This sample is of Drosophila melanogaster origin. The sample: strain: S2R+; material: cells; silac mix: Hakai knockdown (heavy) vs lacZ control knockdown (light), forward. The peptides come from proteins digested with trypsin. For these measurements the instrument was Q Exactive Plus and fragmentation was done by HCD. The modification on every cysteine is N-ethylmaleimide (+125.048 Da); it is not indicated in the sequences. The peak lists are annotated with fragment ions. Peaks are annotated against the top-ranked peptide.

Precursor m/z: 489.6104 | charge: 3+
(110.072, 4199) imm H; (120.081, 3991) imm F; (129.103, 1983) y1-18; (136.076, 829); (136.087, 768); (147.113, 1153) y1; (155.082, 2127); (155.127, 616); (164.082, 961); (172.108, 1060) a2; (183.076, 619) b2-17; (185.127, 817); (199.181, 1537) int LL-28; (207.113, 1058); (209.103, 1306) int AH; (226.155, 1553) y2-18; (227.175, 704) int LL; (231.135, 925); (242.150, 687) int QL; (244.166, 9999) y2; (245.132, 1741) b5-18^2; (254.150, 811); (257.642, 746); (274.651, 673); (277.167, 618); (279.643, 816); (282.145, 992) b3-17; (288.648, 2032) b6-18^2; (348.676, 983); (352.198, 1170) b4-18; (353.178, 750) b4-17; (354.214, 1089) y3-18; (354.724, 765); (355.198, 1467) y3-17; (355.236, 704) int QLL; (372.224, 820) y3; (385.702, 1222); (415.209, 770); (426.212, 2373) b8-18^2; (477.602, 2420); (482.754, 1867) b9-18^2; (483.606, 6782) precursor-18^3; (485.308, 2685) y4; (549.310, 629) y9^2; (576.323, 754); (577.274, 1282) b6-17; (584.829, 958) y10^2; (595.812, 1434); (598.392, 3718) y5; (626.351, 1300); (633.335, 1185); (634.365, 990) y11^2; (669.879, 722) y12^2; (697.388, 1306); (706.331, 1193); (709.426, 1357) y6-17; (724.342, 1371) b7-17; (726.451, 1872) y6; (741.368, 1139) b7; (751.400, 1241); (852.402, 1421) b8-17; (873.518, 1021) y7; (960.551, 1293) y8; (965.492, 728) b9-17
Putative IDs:
1) QAVAHSFQLLQPK	99%
Mods: none | Molecular formula: C67H107N19O18 | Theoretical neutral mass: 1465.8041 Da | Mass error: +3.6 ppm | Matched intensity: 73% | From protein: LD21269p (Dmel\CG7182, Q9VSI1) | Precursor neutral mass: 1465.809 Da | Residues the ladder does not order: none